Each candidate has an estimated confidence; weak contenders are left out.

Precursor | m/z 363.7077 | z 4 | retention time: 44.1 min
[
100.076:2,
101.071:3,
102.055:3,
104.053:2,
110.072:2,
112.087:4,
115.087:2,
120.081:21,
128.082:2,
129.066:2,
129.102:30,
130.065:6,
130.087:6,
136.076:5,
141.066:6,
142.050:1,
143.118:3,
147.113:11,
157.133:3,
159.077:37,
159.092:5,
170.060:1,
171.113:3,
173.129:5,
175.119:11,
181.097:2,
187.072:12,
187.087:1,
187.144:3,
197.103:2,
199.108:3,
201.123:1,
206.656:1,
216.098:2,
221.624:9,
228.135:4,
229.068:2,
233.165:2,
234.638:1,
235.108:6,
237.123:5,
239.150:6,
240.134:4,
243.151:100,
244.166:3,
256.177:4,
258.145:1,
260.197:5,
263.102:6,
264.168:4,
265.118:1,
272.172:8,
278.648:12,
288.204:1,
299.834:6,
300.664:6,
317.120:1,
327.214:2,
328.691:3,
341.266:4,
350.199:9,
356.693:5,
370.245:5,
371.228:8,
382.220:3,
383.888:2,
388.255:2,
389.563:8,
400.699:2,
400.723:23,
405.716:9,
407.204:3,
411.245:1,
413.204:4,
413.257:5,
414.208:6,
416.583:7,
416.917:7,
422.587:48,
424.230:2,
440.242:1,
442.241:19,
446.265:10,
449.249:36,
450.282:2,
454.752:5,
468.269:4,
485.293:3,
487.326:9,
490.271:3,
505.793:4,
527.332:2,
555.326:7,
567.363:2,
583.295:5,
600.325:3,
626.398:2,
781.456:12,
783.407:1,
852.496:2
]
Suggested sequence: DAVRIPTVDGRPR
Certainty: very strong, 99%
Modified residues: none | Calculated mass: 1450.8005 Da | Precursor mass error: +0.8 ppm | Protein match: NHS-like protein 3 (NHSL3, Q9P206) | Protein positions: 193-205 | Species: Homo sapiens | Neutral mass: 1450.802 Da | Order not fixed by the main ion series: G10-R11
Annotated peaks:
ion	m/z
y4^2	243.15
y11^3	422.59
a2	159.08
y8^2	449.25
y7^2	400.72
b4	442.24
b2	187.07
y1	175.12
y12^3	446.27
y6^2	350.20
b4^2	221.62
y10^3	389.56
y2	272.17
b5	555.33
y5^2	300.66
y8^3	299.83
TV-CO internal	173.13
y5-NH3	583.30
y4-NH3	468.27
VR internal	256.18
immonium R-NH3	112.09
y9^2	505.79
PTVD internal	413.20
AV internal	171.11
y4	485.29
PT internal	199.11
AV-CO internal	143.12
y5	600.33
b4-H2O	424.23
AVR internal	327.21
a5	527.33
PT-H2O internal	181.10
b8	852.50
y8-H2O^2	440.24
y7-NH3	783.41
y4-NH3^2	234.64
TV internal	201.12
a3	258.15
y3-NH3	411.25

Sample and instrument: Source species: Homo sapiens. Sample conditions: strain: K562; material: cytoplasmic fraction; extract: total protein; method: nanoLC-MS/MS Q Exactive Plus, data-dependent. The sample was digested using trypsin. The spectra were recorded with HCD fragmentation.